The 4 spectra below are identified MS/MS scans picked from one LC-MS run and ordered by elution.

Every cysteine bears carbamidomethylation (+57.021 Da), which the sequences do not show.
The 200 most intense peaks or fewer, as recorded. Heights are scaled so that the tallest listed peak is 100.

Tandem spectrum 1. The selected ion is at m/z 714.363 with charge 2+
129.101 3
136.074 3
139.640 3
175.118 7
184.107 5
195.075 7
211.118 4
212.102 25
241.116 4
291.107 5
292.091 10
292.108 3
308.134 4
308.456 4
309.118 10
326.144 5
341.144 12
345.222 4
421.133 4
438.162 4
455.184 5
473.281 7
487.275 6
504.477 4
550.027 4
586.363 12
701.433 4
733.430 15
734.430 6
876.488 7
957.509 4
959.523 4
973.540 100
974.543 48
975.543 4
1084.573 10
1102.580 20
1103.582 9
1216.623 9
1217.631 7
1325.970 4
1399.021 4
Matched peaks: 175.118 is y(1), 345.222 is y(3), 473.281 is y(4), 586.363 is y(5), 733.430 is y(6), 876.488 is y(7), 973.540 is y(8), 487.275 is y(8)^2, 1102.580 is y(9), 1216.623 is y(10), 212.102 is b(2), 326.144 is b(3), 455.184 is b(4), 1084.573 is y(9)-H2O, 195.075 is b(2)-NH3, 308.134 is b(3)-H2O, 309.118 is b(3)-NH3, 438.162 is b(4)-NH3, 184.107 is a(2), 241.116 is internal PE[Methyl], 341.144 is internal PNE, 734.430 is y(6) M+1, 974.543 is y(8) M+1, 975.543 is y(8) M+2, 1103.582 is y(9) M+1, 1217.631 is y(10) M+1
First choice: NPNEPE[Methyl]FLQAVR
P(correct): 90%
Mods: methylation on E6
Organism: Flavobacterium johnsoniae
Residues whose order the peaks leave open: N1-P2, A10-V11

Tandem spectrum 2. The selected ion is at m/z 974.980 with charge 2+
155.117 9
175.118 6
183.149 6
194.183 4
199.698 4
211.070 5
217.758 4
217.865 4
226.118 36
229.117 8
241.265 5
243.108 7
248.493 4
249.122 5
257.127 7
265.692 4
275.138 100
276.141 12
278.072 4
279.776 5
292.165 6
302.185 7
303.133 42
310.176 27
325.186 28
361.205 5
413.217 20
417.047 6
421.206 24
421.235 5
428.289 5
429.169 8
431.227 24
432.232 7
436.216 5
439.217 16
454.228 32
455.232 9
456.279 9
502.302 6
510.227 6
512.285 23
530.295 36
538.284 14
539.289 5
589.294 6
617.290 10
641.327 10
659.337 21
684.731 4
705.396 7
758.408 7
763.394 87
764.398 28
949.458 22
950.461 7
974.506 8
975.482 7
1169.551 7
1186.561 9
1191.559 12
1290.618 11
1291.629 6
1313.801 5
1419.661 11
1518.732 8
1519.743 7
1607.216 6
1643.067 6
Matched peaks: 310.176 is y(2), 439.217 is y(3), 538.284 is y(4), 763.394 is y(6), 949.458 is y(8), 1191.559 is y(10), 1290.618 is y(11), 1419.661 is y(12), 1518.732 is y(13), 303.133 is b(2), 431.227 is b(3), 530.295 is b(4), 659.337 is b(5), 758.408 is b(6), 1186.561 is b(10), 292.165 is y(2)-H2O, 421.206 is y(3)-H2O, 413.217 is b(3)-H2O, 512.285 is b(4)-H2O, 641.327 is b(5)-H2O, 1169.551 is b(10)-NH3, 275.138 is a(2), 502.302 is a(4), 226.118 is internal PQ, 229.117 is internal VE, 243.108 is internal NQ, 325.186 is internal PQV, 429.169 is internal NQGE, 454.228 is internal EPQV, 456.279 is internal KVEV, 617.290 is internal PQVEY, 276.141 is a(2) M+1, 432.232 is b(3) M+1, 455.232 is internal EPQV M+1, 539.289 is y(4) M+1, 764.398 is y(6) M+1, 950.461 is y(8) M+1, 1291.629 is y(11) M+1, 1519.743 is y(13) M+1
First choice: [Delta:H(2)C(2)]-EFKVEVNQGEPQVEYK
P(correct): 85%
Alternatives: other (confidence 15%)
Mods: an acetaldehyde adduct on the N-terminus
Organism: Flavobacterium johnsoniae
Residues whose order the peaks leave open: E1-F2, N7-Q8, G9-E10, P11-Q12, Y15-K16

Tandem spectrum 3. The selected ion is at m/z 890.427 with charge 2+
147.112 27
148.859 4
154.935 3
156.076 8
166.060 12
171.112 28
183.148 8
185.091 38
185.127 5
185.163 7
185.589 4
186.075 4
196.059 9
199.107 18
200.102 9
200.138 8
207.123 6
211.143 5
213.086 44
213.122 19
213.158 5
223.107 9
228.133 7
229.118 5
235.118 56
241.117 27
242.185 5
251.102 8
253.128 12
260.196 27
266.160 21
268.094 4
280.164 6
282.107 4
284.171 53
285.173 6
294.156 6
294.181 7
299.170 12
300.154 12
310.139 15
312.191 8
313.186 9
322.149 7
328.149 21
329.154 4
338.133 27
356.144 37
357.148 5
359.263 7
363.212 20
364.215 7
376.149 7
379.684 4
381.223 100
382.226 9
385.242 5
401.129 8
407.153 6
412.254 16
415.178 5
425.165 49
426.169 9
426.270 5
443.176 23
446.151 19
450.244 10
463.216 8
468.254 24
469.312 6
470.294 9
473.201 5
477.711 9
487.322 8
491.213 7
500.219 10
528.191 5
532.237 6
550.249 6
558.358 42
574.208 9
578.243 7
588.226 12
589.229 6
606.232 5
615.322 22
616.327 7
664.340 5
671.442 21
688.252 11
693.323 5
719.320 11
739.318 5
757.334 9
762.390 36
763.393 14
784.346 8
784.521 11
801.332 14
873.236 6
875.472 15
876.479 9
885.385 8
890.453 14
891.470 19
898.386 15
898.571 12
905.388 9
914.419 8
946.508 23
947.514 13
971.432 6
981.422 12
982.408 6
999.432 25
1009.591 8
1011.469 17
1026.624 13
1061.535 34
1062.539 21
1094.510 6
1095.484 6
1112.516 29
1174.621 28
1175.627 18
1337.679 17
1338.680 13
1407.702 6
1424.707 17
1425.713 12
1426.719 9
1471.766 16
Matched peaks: 147.112 is y(1), 284.171 is y(2), 381.223 is y(3), 468.254 is y(4), 615.322 is y(5), 762.390 is y(6), 875.472 is y(7), 946.508 is y(8), 1061.535 is y(9), 1174.621 is y(10), 1337.679 is y(11), 1424.707 is y(12), 213.086 is b(2), 356.144 is b(3), 443.176 is b(4), 606.232 is b(5), 719.320 is b(6), 905.388 is b(8), 266.160 is y(2)-H2O, 363.212 is y(3)-H2O, 450.244 is y(4)-H2O, 338.133 is b(3)-H2O, 425.165 is b(4)-H2O, 588.226 is b(5)-H2O, 185.091 is a(2), 328.149 is a(3), 415.178 is a(4), 578.243 is a(5), 185.127 is internal AI, 207.123 is internal PH-CO, 213.122 is internal PE[Methyl]-CO, 223.107 is internal SY-CO, 229.118 is internal LD, 235.118 is internal PH, 241.117 is internal PE[Methyl], 251.102 is internal SY, 300.154 is internal LDA, 322.149 is internal SPH, 463.216 is internal YLDA, 491.213 is internal PE[Methyl]SY, 285.173 is y(2) M+1, 329.154 is a(3) M+1, 357.148 is b(3) M+1, 364.215 is y(3)-H2O M+1, 382.226 is y(3) M+1, 426.169 is b(4)-H2O M+1, 589.229 is b(5)-H2O M+1, 616.327 is y(5) M+1, 763.393 is y(6) M+1, 876.479 is y(7) M+1, 947.514 is y(8) M+1, 1062.539 is y(9) M+1, 1175.627 is y(10) M+1, 1338.680 is y(11) M+1, 1425.713 is y(12) M+1, 1426.719 is y(12) M+2
First choice: DPE[Methyl]SYLDAIFFSPHK
P(correct): 90%
Mods: methylation on E3
Organism: Flavobacterium johnsoniae
Residues whose order the peaks leave open: D1-P2

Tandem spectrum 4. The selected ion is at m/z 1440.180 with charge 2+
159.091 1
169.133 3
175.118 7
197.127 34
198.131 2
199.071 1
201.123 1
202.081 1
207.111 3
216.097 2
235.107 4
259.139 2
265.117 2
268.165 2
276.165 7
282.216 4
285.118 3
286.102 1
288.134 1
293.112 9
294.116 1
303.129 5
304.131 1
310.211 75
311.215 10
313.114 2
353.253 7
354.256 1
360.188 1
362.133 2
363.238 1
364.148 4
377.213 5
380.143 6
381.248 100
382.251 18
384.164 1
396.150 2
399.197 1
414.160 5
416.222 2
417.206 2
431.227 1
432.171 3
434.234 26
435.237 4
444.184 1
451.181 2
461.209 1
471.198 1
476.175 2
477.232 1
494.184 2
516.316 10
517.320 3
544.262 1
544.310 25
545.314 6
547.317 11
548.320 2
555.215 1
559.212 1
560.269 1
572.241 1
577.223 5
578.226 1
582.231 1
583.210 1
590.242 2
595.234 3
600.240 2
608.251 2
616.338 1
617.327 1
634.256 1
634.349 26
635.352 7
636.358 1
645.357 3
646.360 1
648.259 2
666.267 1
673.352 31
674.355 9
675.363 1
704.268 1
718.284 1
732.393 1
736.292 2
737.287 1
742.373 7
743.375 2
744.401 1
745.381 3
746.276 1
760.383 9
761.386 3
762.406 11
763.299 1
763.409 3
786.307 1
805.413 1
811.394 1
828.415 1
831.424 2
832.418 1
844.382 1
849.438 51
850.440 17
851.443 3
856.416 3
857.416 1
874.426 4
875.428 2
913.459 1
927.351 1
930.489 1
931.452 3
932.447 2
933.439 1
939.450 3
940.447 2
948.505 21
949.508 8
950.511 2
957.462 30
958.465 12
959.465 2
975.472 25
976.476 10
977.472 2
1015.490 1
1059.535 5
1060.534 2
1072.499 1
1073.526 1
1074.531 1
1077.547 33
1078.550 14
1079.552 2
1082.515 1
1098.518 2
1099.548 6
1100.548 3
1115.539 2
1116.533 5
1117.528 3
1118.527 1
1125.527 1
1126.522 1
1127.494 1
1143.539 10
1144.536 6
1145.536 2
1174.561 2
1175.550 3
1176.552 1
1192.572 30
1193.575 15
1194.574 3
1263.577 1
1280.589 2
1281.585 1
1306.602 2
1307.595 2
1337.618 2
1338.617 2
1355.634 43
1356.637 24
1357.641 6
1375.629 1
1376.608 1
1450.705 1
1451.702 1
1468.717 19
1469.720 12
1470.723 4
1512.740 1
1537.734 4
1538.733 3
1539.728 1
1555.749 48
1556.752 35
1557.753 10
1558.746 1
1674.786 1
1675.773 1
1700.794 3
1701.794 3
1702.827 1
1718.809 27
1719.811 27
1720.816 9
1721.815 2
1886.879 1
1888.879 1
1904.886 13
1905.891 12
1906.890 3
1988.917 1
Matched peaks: 175.118 is y(1), 276.165 is y(2), 377.213 is y(3), 434.234 is y(4), 547.317 is y(5), 634.349 is y(6), 762.406 is y(7), 849.438 is y(8), 948.505 is y(9), 1077.547 is y(10), 1192.572 is y(11), 1355.634 is y(12), 1468.717 is y(13), 1555.749 is y(14), 1718.809 is y(15), 1904.886 is y(16), 197.127 is b(2), 310.211 is b(3), 381.248 is b(4), 544.310 is b(5), 673.352 is b(6), 760.383 is b(7), 874.426 is b(8), 975.472 is b(9), 259.139 is y(2)-NH3, 360.188 is y(3)-NH3, 416.222 is y(4)-H2O, 417.206 is y(4)-NH3, 616.338 is y(6)-H2O, 617.327 is y(6)-NH3, 744.401 is y(7)-H2O, 745.381 is y(7)-NH3, 831.424 is y(8)-H2O, 832.418 is y(8)-NH3, 930.489 is y(9)-H2O, 1059.535 is y(10)-H2O, 1174.561 is y(11)-H2O, 1175.550 is y(11)-NH3, 1337.618 is y(12)-H2O, 1450.705 is y(13)-H2O, 1451.702 is y(13)-NH3, 1537.734 is y(14)-H2O, 1700.794 is y(15)-H2O, 1886.879 is y(16)-H2O, 1988.917 is y(17)-NH3, 363.238 is b(4)-H2O, 742.373 is b(7)-H2O, 856.416 is b(8)-H2O, 957.462 is b(9)-H2O, 1143.539 is b(10)-H2O, 1306.602 is b(11)-H2O, 1307.595 is b(11)-NH3, 169.133 is a(2), 282.216 is a(3), 353.253 is a(4), 516.316 is a(5), 645.357 is a(6), 732.393 is a(7), 201.123 is internal SL, 202.081 is internal SN, 207.111 is internal AY-CO, 216.097 is internal NT, 235.107 is internal AY, 265.117 is internal YE-CO, 285.118 is internal SNT-H2O, 288.134 is internal TW, 293.112 is internal YE, 303.129 is internal SNT, 362.133 is internal YES-H2O, 364.148 is internal AYE, 380.143 is internal YES, 432.171 is internal ESNT, 451.181 is internal AYES, 477.232 is internal LAYE, 494.184 is internal YESN, 159.091 is W immonium, 198.131 is b(2) M+1, 294.116 is internal YE M+1, 304.131 is internal SNT M+1, 311.215 is b(3) M+1, 354.256 is a(4) M+1, 382.251 is b(4) M+1, 435.237 is y(4) M+1, 517.320 is a(5) M+1, 545.314 is b(5) M+1, 548.320 is y(5) M+1, 635.352 is y(6) M+1, 636.358 is y(6) M+2, 646.360 is a(6) M+1, 674.355 is b(6) M+1, 675.363 is b(6) M+2, 743.375 is b(7)-H2O M+1, 761.386 is b(7) M+1, 763.409 is y(7) M+1, 850.440 is y(8) M+1, 851.443 is y(8) M+2, 857.416 is b(8)-H2O M+1, 875.428 is b(8) M+1, 949.508 is y(9) M+1, 950.511 is y(9) M+2, 958.465 is b(9)-H2O M+1, 959.465 is b(9)-H2O M+2, 976.476 is b(9) M+1, 977.472 is b(9) M+2, 1060.534 is y(10)-H2O M+1, 1078.550 is y(10) M+1, 1079.552 is y(10) M+2, 1144.536 is b(10)-H2O M+1, 1145.536 is b(10)-H2O M+2, 1176.552 is y(11)-NH3 M+1, 1193.575 is y(11) M+1, 1194.574 is y(11) M+2, 1338.617 is y(12)-H2O M+1, 1356.637 is y(12) M+1, 1357.641 is y(12) M+2, 1469.720 is y(13) M+1, 1470.723 is y(13) M+2, 1538.733 is y(14)-H2O M+1, 1539.728 is y(14)-H2O M+2, 1556.752 is y(14) M+1, 1557.753 is y(14) M+2, 1558.746 is y(14) M+3, 1701.794 is y(15)-H2O M+1, 1719.811 is y(15) M+1, 1720.816 is y(15) M+2, 1721.815 is y(15) M+3, 1905.891 is y(16) M+1, 1906.890 is y(16) M+2
First choice: [Delta:H(2)C(2)]-LGLAYESNTWYSLYDEVSQSLGTTR
P(correct): 90%
Mods: an acetaldehyde adduct on the N-terminus
Organism: Flavobacterium johnsoniae
Residues whose order the peaks leave open: L1-G2

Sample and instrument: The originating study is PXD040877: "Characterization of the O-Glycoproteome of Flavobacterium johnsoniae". The biological material was derived from Flavobacterium johnsoniae UW101. Experimental condition: strain: UW101; material: soluble fraction; extract: SDS-PAGE gel bands, trypsin digest. Digestion enzyme: trypsin. The measurements were made on Orbitrap Fusion Lumos.